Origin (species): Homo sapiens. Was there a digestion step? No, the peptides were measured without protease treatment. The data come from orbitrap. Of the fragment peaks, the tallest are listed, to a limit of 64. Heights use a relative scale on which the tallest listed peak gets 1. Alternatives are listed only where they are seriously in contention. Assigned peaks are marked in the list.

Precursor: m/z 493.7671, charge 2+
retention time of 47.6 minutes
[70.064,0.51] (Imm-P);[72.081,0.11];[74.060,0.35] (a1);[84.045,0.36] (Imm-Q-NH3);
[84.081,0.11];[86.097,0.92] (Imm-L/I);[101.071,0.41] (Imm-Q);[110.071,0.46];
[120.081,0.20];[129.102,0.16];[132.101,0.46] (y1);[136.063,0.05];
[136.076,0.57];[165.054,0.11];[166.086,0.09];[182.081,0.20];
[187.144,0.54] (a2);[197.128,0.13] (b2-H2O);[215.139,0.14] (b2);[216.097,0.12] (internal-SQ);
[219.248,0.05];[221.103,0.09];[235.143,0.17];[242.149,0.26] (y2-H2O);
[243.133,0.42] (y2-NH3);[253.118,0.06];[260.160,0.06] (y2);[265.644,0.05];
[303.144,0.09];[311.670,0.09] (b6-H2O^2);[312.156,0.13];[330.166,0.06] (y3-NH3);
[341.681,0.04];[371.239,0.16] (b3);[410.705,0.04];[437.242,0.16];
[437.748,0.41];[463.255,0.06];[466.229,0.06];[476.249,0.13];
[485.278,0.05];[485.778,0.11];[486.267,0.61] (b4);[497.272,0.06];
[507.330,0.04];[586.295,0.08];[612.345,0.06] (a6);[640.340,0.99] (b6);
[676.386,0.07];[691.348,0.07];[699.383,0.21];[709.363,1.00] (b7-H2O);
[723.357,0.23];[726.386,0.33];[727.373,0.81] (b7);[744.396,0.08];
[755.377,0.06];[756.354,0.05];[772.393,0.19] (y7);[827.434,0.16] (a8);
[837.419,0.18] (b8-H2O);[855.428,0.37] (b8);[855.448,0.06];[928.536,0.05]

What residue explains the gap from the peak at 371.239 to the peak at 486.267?
A residue mass of 115.027, that of aspartate (D), matches the observed gap of 115.028.

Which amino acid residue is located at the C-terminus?
The residue is leucine or isoleucine (L/I).

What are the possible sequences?
* TLRDPGSQL	near certain

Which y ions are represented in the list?
y1, y2 and y7.

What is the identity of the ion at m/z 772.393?
m/z 772.393 is labelled y7, which refers to the last 7 residues (RDPGSQL), charge 1+.